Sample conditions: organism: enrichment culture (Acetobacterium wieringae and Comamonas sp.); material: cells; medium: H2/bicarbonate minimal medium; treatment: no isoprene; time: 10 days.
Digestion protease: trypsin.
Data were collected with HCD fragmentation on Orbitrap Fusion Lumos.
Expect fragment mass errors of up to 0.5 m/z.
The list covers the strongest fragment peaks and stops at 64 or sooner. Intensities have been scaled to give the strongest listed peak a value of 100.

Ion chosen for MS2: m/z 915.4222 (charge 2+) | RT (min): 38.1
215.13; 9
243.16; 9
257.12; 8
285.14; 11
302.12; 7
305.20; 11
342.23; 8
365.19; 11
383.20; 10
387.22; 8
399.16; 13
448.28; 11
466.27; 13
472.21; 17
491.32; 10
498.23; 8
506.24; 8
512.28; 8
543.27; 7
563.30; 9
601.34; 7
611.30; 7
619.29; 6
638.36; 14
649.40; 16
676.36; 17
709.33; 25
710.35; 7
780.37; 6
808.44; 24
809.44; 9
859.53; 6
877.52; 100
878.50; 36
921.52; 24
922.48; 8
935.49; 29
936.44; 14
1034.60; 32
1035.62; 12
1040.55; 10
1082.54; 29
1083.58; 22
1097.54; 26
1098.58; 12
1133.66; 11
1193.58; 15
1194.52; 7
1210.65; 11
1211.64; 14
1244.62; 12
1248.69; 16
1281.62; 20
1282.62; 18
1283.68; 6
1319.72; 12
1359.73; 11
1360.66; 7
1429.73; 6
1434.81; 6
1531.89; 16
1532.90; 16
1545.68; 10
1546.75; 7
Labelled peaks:
  305.20 y3
  491.32 y5
  649.40 y7
  780.37 y8
  877.52 y9
  1040.55 y10
  1097.54 y11
  1244.62 y12
  1359.73 y13
  1545.68 y15
  285.14 b3
  342.23 b4
  387.22 y4-NH3
  859.53 y9-H2O
  935.49 b9-H2O
  257.12 a3
  878.50 y9 isotope
  936.44 b9-H2O isotope
  1098.58 y11 isotope
  1360.66 y13 isotope
  1546.75 y15 isotope
Assignment: (carb)-AGLGEDFGYPMGTSVTGK
Match confidence: moderate, 75%
Precursor neutral mass: 1828.830 Da